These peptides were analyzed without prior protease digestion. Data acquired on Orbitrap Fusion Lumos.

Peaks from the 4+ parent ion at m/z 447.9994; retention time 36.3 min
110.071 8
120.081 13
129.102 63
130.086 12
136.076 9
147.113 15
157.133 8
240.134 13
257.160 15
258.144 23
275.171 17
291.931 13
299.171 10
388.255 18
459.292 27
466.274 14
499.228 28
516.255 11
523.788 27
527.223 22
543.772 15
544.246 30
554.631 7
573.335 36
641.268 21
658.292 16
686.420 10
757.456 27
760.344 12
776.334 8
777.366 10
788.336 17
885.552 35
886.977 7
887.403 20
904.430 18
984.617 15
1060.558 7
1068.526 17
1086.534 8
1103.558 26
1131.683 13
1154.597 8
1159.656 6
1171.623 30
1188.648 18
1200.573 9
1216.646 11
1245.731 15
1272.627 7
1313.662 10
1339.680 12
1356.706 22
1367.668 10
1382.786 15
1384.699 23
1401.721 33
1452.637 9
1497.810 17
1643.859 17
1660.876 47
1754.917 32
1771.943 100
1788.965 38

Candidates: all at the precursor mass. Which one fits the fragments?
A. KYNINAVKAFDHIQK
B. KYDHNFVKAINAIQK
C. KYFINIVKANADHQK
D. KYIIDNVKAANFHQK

It is B, KYDHNFVKAINAIQK. Match counts for b and y ions: 7 for A, 20 for B, 4 for C and 4 for D.

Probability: 0.99
Peak assignments: 129.102 is y1-H2O, 1660.876 is y14, 1788.965 is precursor, 573.335 is y5, 885.552 is y8, 1401.721 is b12, 544.246 is b4, 757.456 is y7, 459.292 is y4, 1103.558 is b9, 1384.699 is b12-NH3, 258.144 is y2-NH3, 527.223 is b4-NH3, 641.268 is b5-NH3, 887.403 is b7-NH3, 1188.648 is a10, 388.255 is y3, 904.430 is b7, 275.171 is y2, 788.336 is b6-NH3, 1497.810 is y13, 1643.859 is y14-NH3, 658.292 is b5, 1245.731 is y11, 147.113 is y1, 984.617 is y9, 257.160 is y2-H2O, 543.772 is b9-NH3²⁺, 1382.786 is y12, 120.081 is imm(F), 1131.683 is y10, 130.086 is y1-NH3, 516.255 is a4, 1216.646 is b10, 686.420 is y6, 1313.662 is b11-NH3, 299.171 is AIN internal, 136.076 is imm(Y), 1086.534 is b9-NH3, 110.071 is imm(H)